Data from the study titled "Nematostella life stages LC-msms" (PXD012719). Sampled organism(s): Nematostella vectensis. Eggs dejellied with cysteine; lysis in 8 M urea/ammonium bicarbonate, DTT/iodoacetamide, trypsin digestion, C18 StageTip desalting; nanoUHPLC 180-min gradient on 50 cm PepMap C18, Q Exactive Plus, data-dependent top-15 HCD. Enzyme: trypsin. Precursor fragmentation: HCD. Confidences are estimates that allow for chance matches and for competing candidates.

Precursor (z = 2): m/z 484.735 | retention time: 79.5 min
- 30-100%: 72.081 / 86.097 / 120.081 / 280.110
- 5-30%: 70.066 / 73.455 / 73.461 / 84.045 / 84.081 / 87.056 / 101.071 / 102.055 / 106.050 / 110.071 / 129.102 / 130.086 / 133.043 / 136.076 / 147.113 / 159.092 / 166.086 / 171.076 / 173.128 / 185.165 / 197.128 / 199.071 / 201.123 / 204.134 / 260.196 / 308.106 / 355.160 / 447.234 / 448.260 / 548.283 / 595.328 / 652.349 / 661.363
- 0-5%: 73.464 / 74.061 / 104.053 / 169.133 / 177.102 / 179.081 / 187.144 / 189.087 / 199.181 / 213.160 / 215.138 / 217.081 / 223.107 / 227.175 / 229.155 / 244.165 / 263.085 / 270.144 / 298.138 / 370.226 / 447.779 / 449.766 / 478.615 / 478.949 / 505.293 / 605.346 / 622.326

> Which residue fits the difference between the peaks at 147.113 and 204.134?
Spacing 57.021 -> glycine (G), residue mass 57.021.

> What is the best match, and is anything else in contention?
C(cam)FITGWGK
Certainty: almost certain, 99%
Runners-up: none in contention

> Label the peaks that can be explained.
74.061 immonium T, 84.081 immonium K-NH3, 86.097 immonium L/I, 120.081 immonium F, 129.102 y1-H2O, 130.086 y1-NH3, 133.043 a1, 147.113 y1, 159.092 immonium W, 187.144 int. IT-CO, 197.128 int. IT-H2O, 204.134 y2, 215.138 int. IT, 280.110 a2, 308.106 b2, 447.234 y4, 548.283 y5, 661.363 y6

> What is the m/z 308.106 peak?
The peak at m/z 308.106 comes from b2, that is, the first 2 residues (CF), charge 1+.

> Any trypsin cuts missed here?
None.

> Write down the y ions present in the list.
y1, y2, y4, y5 and y6.

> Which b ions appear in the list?
b2.